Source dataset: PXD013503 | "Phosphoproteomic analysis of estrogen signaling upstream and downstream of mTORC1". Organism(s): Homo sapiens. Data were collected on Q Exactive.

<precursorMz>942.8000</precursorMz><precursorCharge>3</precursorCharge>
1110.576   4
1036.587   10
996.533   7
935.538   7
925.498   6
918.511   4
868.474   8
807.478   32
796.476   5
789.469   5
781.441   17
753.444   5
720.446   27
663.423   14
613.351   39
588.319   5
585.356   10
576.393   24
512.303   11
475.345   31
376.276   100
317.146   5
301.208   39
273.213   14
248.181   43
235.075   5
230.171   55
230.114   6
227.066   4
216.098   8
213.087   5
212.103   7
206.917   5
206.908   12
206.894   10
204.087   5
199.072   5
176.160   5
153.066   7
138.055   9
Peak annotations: nothing assigned
Peptide candidates: not identified
Observed mass: 2825.378 Da